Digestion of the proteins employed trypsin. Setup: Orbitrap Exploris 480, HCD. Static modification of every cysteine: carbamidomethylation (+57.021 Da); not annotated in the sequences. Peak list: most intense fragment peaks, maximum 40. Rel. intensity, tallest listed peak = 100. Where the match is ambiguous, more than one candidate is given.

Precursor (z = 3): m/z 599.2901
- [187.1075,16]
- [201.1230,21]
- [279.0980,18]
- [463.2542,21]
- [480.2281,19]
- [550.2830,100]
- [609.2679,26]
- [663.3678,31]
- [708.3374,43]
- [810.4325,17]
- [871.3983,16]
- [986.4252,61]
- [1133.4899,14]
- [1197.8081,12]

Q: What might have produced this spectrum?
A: DINHEVYDFLSSASAK [0.99]

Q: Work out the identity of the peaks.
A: y5 = 463.2542; y6 +S = 550.2830; y7 +L = 663.3678; y8 +F = 810.4325; b4 = 480.2281; b5 +E = 609.2679; b6 +V = 708.3374; b7 +Y = 871.3983; b8 +D = 986.4252; b9 +F = 1133.4899; a2 = 201.1230; internal YD = 279.0980